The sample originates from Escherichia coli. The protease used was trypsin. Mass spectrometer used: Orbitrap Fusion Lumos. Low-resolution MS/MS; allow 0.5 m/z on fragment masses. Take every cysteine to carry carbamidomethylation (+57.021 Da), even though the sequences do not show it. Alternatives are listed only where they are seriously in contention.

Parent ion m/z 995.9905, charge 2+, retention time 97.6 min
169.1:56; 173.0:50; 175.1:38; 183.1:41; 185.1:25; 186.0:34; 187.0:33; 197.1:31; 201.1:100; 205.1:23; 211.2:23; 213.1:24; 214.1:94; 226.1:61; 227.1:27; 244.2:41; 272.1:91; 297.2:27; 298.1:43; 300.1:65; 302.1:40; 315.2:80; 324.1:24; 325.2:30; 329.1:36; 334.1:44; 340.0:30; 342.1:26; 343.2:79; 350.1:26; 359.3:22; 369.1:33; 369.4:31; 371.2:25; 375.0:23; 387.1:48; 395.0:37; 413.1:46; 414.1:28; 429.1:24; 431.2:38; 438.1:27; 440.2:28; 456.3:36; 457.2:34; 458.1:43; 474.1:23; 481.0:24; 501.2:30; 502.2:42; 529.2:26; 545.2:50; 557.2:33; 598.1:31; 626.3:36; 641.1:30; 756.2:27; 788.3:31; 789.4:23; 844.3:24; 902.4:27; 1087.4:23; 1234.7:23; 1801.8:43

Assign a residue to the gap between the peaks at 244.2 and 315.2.
Subtraction gives 71.0, which matches the residue mass of alanine (A) (71.0).

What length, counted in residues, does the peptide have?
Residues: 20.

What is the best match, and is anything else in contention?
AAAEADDIFGELSSGKNAPK
Assignment confidence: almost certain, 99%

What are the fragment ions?
- b3, 214.1
- y3, 315.2
- b4, 343.2
- y2-H2O, 226.1
- y2, 244.2
- b7-H2O, 626.3
- a3, 186.0
- y5, 557.2
- y8, 788.3
- b4-H2O, 325.2
- y3-H2O, 297.2
- b6, 529.2
- y4, 429.1
- y11, 1087.4
- y12, 1234.7

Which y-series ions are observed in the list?
y2, y3, y4, y5, y8, y11 and y12.

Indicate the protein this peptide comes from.
Tol-Pal system protein TolA (tolA, P19934), residues 290 to 309.